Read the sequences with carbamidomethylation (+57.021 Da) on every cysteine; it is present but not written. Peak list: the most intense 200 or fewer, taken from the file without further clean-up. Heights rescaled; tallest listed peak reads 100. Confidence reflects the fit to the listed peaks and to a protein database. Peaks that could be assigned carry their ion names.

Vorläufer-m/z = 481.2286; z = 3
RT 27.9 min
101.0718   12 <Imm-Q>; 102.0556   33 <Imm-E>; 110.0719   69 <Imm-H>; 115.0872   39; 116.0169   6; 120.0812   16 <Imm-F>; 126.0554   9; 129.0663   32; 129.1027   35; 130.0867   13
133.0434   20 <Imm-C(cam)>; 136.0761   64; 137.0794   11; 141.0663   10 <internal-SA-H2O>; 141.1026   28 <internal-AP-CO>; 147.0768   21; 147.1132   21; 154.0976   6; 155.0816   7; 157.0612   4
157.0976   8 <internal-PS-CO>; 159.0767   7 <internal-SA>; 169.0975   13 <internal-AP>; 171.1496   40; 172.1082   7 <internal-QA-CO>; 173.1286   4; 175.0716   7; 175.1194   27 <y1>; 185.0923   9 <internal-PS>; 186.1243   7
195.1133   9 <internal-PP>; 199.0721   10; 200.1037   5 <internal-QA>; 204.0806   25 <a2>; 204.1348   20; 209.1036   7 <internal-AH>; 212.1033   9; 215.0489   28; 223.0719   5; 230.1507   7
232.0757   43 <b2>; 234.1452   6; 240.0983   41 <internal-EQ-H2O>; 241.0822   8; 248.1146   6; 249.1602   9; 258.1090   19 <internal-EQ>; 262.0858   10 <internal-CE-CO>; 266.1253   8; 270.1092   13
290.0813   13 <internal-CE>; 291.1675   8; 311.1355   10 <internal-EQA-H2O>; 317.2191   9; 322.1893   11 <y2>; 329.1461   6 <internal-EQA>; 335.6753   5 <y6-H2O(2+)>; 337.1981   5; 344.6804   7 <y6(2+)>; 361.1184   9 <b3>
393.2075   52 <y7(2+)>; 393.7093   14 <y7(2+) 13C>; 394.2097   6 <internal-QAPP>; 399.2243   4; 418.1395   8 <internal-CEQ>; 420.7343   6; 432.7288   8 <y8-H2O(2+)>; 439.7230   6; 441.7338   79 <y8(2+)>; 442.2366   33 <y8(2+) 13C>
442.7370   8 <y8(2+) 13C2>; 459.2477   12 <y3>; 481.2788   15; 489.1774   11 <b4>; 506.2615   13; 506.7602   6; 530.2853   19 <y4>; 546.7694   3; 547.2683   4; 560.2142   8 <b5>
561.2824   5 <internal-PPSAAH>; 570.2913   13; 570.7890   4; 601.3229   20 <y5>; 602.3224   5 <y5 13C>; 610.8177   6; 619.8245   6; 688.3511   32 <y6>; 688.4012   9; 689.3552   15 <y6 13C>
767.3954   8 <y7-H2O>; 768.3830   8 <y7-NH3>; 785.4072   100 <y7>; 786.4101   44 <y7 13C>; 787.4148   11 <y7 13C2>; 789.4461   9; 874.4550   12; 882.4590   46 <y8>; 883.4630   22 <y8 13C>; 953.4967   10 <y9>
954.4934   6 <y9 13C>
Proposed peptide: ACEQAPPSAAHFR - 99%
Modified residues: only the fixed ones
Elemental formula: C61H92N20O19S
Explained intensity: 64%
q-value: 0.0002
Protein match: Cartilage intermediate layer protein (CILP, F7C2J3)
Protein positions: 912-924
Organism: Equus caballus

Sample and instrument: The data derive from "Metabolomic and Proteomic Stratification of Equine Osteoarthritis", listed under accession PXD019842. The material is from Equus caballus. Sample conditions: material: synovial fluid; extract: ProteoMiner depleted. Protease for the digest: trypsin. Which instrument? Q Exactive.